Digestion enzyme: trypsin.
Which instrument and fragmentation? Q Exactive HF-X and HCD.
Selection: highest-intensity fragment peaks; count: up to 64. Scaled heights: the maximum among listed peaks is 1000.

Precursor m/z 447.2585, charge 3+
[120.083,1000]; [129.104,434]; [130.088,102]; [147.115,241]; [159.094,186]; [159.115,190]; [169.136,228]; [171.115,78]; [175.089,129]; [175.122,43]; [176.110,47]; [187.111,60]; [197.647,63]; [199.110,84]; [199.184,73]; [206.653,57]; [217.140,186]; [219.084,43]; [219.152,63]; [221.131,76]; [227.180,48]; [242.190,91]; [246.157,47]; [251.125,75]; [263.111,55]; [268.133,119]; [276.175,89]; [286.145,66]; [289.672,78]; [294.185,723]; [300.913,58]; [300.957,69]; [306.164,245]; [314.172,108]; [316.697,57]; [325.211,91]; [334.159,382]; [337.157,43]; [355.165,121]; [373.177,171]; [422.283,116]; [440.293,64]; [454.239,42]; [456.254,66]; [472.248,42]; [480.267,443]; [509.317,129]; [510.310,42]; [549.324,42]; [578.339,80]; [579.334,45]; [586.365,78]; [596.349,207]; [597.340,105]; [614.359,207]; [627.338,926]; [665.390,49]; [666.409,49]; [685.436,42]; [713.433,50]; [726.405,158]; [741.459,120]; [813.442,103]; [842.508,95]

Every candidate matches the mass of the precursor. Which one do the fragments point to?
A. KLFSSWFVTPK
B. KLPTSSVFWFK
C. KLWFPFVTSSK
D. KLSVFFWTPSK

B, i.e. KLPTSSVFWFK.

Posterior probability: 99%
Assigned peaks: y1 (147.115), y2 (294.185), y3 (480.267), y4 (627.338), y4^2 (314.172), y5 (726.405), y6 (813.442), b2 (242.190), b4 (440.293), b6 (614.359), b7 (713.433), y1-H2O (129.104), y1-NH3 (130.088), y2-H2O (276.175), b4-H2O (422.283), b5-H2O (509.317), b6-H2O (596.349), a6 (586.365), a7 (685.436), int. SV-CO (159.115), int. PT-CO (171.115), int. SV (187.111), int. PT (199.110), int. PTS-H2O (268.133), int. PTS (286.145), int. FW-CO (306.164), int. FW (334.159), int. PTSS (373.177), int. PTSSV (472.248), Imm-F (120.083), Imm-W (159.094)